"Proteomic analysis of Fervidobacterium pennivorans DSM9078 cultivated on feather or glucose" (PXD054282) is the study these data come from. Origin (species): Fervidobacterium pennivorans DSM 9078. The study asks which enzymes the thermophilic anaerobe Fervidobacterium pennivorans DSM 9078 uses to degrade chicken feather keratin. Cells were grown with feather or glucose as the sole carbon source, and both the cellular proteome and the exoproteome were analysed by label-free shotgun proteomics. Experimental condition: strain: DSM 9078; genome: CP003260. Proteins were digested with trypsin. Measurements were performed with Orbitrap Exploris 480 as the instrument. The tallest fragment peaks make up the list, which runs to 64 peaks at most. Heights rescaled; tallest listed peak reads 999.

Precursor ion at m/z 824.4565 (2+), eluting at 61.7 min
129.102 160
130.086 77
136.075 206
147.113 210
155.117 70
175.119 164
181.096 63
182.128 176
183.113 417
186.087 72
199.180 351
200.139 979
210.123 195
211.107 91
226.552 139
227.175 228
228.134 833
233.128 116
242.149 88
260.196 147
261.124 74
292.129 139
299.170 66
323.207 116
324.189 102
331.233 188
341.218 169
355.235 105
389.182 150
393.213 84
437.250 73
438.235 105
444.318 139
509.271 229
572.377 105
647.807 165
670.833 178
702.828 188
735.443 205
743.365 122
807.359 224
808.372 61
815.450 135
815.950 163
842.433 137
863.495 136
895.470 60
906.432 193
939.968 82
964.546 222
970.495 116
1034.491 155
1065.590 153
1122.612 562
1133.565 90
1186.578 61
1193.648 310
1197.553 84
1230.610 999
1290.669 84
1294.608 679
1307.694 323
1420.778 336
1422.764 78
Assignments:
a2	200.14
b2	228.13
y10	1122.61
y13	1420.78
y12	1307.69
y11	1193.65
b5-NH3	509.27
y8	964.55
y1	147.11
imm Y	136.08
y6	735.44
b2-H2O	210.12
y3	331.23
b3	341.22
p-NH3++	815.95
y1-H2O	129.10
y9	1065.59
y2	260.20
internal QY	292.13
y4	444.32
y7	863.50
p-H2O++	815.45
b3-H2O	323.21
y5	572.38
b4-NH3	438.24
b3-NH3	324.19
b2-NH3	211.11
internal QL	242.15
y12-NH3	1290.67
y1-NH3	130.09
b4-H2O	437.25
internal NA	186.09
internal LNA	299.17
b11-H2O	1186.58
b9-H2O	895.47
Likeliest peptide: QVLNAGTTQYQLALK, probability 0.99
Chemical formula: C73H122N20O23
Calculated monoisotopic mass: 1646.8992 Da
Bond coverage: 13 of 14
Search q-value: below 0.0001
Protein: Protein translocase subunit SecD (secD, H9UE72)
Order not shown by the fragments: Q1-V2